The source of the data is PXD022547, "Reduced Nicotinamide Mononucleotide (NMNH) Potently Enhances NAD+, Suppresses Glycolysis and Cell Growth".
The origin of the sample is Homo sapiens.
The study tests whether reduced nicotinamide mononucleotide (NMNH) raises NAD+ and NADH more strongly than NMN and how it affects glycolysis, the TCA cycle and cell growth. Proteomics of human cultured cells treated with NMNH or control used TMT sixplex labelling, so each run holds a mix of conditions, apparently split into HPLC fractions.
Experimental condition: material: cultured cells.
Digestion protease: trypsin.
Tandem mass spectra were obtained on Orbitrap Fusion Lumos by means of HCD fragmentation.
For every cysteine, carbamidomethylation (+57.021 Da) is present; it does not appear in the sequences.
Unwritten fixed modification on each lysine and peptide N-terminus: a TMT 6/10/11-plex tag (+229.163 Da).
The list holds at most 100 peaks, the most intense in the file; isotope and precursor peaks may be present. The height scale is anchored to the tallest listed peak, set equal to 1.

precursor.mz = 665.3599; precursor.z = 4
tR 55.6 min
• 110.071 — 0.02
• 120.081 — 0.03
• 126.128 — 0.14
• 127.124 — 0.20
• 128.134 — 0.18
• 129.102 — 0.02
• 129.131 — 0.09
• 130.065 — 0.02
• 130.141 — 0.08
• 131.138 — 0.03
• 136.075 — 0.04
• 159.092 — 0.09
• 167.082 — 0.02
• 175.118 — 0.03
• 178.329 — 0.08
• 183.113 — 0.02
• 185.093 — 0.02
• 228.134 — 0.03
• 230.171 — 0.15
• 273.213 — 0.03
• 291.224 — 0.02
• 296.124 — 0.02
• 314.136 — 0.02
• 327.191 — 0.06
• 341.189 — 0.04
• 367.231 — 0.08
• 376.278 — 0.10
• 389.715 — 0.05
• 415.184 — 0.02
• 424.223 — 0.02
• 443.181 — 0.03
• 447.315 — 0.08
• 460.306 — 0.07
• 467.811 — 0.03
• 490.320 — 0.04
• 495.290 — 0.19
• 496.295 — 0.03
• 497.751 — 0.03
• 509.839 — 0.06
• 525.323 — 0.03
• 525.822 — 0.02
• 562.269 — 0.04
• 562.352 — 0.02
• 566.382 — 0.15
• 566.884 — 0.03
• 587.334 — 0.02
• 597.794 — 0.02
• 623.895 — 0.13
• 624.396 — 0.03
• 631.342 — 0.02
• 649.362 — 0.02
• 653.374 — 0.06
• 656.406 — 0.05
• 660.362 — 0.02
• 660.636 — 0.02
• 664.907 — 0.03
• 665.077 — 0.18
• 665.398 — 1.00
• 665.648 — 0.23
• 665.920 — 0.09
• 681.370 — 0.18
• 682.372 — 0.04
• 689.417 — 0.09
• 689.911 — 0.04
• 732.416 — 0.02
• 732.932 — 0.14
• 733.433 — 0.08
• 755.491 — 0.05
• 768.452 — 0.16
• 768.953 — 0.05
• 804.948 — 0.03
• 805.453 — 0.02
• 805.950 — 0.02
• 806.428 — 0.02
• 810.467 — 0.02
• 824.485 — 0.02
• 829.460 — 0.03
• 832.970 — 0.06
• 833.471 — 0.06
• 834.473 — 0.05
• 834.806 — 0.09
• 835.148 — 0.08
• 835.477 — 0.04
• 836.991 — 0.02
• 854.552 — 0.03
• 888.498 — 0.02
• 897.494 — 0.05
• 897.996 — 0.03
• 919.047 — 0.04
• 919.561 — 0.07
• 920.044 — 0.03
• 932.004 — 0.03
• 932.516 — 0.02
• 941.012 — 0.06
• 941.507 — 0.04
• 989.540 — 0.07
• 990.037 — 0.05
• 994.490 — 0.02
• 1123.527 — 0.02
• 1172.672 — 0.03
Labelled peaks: 110.071 imm(H) | 126.128 reporter ion | 127.124 reporter ion | 128.134 reporter ion | 129.131 reporter ion | 130.141 reporter ion | 131.138 reporter ion | 159.092 imm(W) | 167.082 internal PS-H2O | 185.093 internal PS | 230.171 cleaved tag | 296.124 internal PSE-H2O | 314.136 internal PSE | 341.189 b3(2+) | 367.231 b1 | 376.278 y1 | 389.715 b4(2+) | 424.223 b5-H2O(2+) | 443.181 internal PSEE | 447.315 y2 | 460.306 y4(2+) | 495.290 b2 | 496.295 b2+i | 497.751 b6(2+) | 509.839 y5(2+) | 566.382 y6(2+) | 566.884 y6(2+)+i | 597.794 b8(2+) | 623.895 y7(2+) | 624.396 y7(2+)+i | 653.374 a3 | 681.370 b3 | 682.372 b3+i | 689.417 y8(2+) | 732.932 y9(2+) | 733.433 y9(2+)+i | 768.452 y10(2+) | 768.953 y10(2+)+i | 832.970 y11(2+) | 833.471 y11(2+)+i | 897.494 y12(2+) | 897.996 y12(2+)+i | 932.004 y13-H2O(2+) | 941.012 y13(2+) | 941.507 y13(2+)+i | 989.540 y14(2+) | 990.037 y14(2+)+i | 994.490 b6
First choice: HQWPSEEASMDLVKDAK, very high
Elemental formula: C109[13C]12H191N26[15N]3O35S
Theoretical neutral mass: 2657.4092 Da
Intensity explained: 53%
Taxon: Homo sapiens
Observed mass: 2657.410 Da
Stretches of unproven order: K14-D15